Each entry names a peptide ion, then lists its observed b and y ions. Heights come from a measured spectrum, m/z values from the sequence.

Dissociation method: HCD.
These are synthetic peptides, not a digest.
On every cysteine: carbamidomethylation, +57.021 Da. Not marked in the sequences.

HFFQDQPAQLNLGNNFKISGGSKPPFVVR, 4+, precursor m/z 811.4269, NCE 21
175.119	8 y1+
285.135	38 b2+
357.719	18 y6++
402.177	8 b6++
432.203	9 b3+
450.704	25 b7++
486.222	22 b8++
550.251	25 b9++
560.262	11 b4+
582.993	6 y16+++
602.000	13 y17+++
606.793	41 b10++
617.377	5 y5+
663.815	13 b11++
675.289	12 b5+
677.709	14 y19+++
714.430	45 y6+
715.404	32 y20+++
720.357	47 b12++
803.347	100 b6+
814.120	39 y23+++
856.806	10 y24+++
873.986	12 y16++
902.497	89 y17++
937.835	8 y26+++
959.039	24 y18++
971.437	16 b8+
986.858	58 y27+++
1016.060	66 y19++
1035.880	14 y28+++
1057.034	5 b18++
1072.602	29 y20++
1099.496	26 b9+
1136.632	17 y21++
1172.150	6 y22++
1212.580	7 b10+
1220.677	11 y23++
1265.135	8 b23++
1326.623	6 b11+

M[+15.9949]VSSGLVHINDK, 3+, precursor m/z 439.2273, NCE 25
147.113	9 y1+
247.111	14 b2+
262.140	4 y2+
313.666	19 y5++
334.143	3 b3+
363.201	12 y6++
376.183	12 y3+
414.208	2 b8++
419.743	6 y7++
448.253	27 y8++
478.197	1 b5+
489.267	20 y4+
491.769	24 y9++
527.771	1 b10++
535.285	100 y10++
584.820	11 y11++
591.281	2 b6+
626.326	30 y5+
690.349	2 b7+
725.394	14 y6+
838.478	1 y7+
895.500	7 y8+
982.532	2 y9+
1069.564	1 y10+

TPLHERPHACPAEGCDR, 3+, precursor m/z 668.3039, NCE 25
175.119	27 y1+
199.108	34 b2+
402.669	25 y7++
484.757	23 b8++
507.198	24 y4+
600.291	66 b10++
713.309	30 y12++
777.830	62 y13++
804.331	46 y7+
846.360	100 y14++
902.902	45 y15++
964.361	25 y8+

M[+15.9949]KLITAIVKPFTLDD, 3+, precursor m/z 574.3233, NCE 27
134.045	50 y1+
249.072	100 y2+
276.138	13 b2+
302.180	1 b5++
337.699	7 b6++
362.156	6 y3+
389.222	18 b3+
394.241	4 b7++
502.306	22 b4+
524.290	1 y9++
603.353	11 b5+
629.883	7 b11++
674.391	67 b6+
680.407	30 b12++
707.325	16 y6+
736.949	26 b13++
787.464	34 y14++
787.475	34 b7+
794.463	36 b14++
835.420	14 y7+
886.543	29 b8+
934.488	19 y8+
1014.638	5 b9+
1047.572	2 y9+
1118.609	1 y10+

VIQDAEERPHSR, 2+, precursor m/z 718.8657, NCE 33
175.119	27 y1+
213.160	15 b2+
262.151	12 y2+
391.207	33 y6++
491.247	100 y8++
496.263	37 y4+
612.789	11 y10++
652.364	19 y5+
669.331	14 y11++
785.368	11 b7+
941.469	17 b8+